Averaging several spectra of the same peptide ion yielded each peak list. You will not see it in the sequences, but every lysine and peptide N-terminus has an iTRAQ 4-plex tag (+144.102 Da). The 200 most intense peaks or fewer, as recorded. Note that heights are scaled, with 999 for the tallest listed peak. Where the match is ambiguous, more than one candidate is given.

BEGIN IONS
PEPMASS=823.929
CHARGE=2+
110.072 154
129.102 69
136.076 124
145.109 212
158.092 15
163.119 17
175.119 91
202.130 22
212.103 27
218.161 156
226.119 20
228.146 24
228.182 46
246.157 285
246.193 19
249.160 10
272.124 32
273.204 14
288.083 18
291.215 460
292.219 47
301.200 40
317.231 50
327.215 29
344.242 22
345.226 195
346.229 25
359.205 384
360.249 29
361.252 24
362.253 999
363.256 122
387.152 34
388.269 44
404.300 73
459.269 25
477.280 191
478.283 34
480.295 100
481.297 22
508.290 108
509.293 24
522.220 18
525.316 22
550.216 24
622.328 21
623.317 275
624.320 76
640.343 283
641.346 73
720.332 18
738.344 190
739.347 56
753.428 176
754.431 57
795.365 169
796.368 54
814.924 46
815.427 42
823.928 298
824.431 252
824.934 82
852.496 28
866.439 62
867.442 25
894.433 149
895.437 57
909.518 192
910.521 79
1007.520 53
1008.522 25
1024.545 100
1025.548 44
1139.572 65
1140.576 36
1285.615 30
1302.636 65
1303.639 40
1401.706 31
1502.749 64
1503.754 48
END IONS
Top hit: TVYDDGVIYDAK
Chance of being right: 99%
Modifications: only the fixed ones | Elemental formula: C69[13C]6H115N15[15N]2O24 | Monoisotopic mass: 1645.8443 Da | Matched intensity: 84% | Bonds covered: 11 of 11 | Order not fixed by the main ion series: none
Fragment annotation: 291.215 y1; 362.253 y2; 477.280 y3; 640.343 y4; 753.428 y5; 852.496 y6; 909.518 y7; 1024.545 y8; 1139.572 y9; 1302.636 y10; 1401.706 y11; 246.157 b1; 345.226 b2; 508.290 b3; 623.317 b4; 738.344 b5; 795.365 b6; 894.433 b7; 1007.520 b8; 1285.615 b10; 273.204 y1-H2O; 344.242 y2-H2O; 459.269 y3-H2O; 622.328 y4-H2O; 327.215 b2-H2O; 720.332 b5-H2O; 218.161 a1; 317.231 a2; 480.295 a3; 866.439 a7; 814.924 precursor-H2O^2; 823.928 precursor^2; 272.124 internal DGV; 288.083 internal DDG; 387.152 internal DDGV; 136.076 imm Y; 145.109 cleaved tag; 292.219 y1 isotope; 346.229 b2 isotope; 363.256 y2 isotope; 478.283 y3 isotope; 481.297 a3 isotope; 509.293 b3 isotope; 624.320 b4 isotope; 641.346 y4 isotope; 739.347 b5 isotope; 754.431 y5 isotope; 796.368 b6 isotope; 815.427 precursor-H2O^2 isotope; 824.431 precursor^2 isotope; 824.934 precursor^2 2nd isotope; 867.442 a7 isotope; 895.437 b7 isotope; 910.521 y7 isotope; 1008.522 b8 isotope; 1025.548 y8 isotope; 1140.576 y9 isotope; 1303.639 y10 isotope

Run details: The sample was sourced from Plasmodium falciparum. Fragmentation was carried out by HCD.